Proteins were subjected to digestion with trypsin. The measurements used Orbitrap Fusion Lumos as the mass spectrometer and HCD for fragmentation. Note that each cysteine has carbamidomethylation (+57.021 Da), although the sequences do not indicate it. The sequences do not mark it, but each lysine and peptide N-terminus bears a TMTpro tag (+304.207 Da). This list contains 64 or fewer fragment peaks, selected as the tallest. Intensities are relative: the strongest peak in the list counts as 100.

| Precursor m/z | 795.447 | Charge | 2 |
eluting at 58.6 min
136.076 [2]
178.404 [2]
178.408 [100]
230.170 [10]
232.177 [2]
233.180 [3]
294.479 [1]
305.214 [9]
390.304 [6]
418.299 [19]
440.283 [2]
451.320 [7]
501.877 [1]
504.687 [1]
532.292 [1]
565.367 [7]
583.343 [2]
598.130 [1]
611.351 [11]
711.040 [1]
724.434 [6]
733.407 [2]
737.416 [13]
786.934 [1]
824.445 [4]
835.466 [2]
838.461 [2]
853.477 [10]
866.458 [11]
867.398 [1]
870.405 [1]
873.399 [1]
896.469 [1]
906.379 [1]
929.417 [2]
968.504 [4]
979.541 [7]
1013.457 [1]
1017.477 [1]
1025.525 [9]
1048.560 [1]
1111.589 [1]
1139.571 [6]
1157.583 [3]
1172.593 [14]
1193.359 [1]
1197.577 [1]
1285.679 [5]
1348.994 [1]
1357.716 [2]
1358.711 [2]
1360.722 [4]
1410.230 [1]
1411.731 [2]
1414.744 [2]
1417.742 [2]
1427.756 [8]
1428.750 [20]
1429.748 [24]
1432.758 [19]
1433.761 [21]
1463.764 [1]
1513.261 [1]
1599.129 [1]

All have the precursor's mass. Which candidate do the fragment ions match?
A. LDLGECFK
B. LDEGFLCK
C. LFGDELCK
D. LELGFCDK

Final answer: C, LFGDELCK.

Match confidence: very strong
Annotation: 451.320 [y1]; 611.351 [y2]; 724.434 [y3]; 853.477 [y4]; 968.504 [y5]; 1025.525 [y6]; 1172.593 [y7]; 418.299 [b1]; 565.367 [b2]; 737.416 [b4]; 866.458 [b5]; 979.541 [b6]; 1139.571 [b7]; 835.466 [y4-18]; 390.304 [a1]; 838.461 [a5]; 786.934 [precursor-17^2+]; 305.214 [whole tag]